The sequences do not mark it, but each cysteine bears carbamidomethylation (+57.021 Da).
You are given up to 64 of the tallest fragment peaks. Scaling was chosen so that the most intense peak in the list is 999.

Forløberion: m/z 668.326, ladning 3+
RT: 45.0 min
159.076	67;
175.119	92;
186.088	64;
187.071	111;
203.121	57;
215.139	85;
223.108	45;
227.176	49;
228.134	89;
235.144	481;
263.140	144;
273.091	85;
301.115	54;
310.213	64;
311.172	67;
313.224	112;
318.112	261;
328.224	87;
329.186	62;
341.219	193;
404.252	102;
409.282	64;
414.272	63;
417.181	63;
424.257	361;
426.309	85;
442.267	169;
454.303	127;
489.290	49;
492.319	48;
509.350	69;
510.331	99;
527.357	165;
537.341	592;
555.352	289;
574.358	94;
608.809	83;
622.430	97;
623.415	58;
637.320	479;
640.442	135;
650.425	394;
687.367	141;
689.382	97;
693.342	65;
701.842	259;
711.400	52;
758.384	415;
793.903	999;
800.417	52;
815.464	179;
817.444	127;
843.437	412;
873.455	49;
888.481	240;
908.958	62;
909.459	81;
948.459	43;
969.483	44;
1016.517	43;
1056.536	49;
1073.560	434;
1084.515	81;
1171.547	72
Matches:
* DAMVALEGPSWEVETGRR 99%
Mods: none; Backbone bonds with an ion: 9 of 17; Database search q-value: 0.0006; Observed mass: 2001.956 Da
Annotated peaks:
m/z 159.08: a2
m/z 175.12: y1
m/z 187.07: b2
m/z 318.11: b3
m/z 417.18: b4
m/z 489.29: y4
m/z 608.81: y10(2+)
m/z 637.32: y11(2+)
m/z 701.84: y12(2+)
m/z 758.38: y13(2+)
m/z 793.90: y14(2+)
m/z 843.44: y15(2+)
m/z 908.96: y16(2+)
m/z 909.46: y16(2+)+i

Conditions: organism=Arabidopsis thaliana. Total protein from 11-day-old whole seedlings, chloroform-methanol precipitation, urea lysis, DTT/iodoacetamide, overnight tryptic digestion, C18 desalting; label-free LC-MS/MS on an Orbitrap Fusion Lumos. Peptides were generated by digestion with trypsin. Recorded with HCD fragmentation (instrument: Orbitrap Fusion Lumos).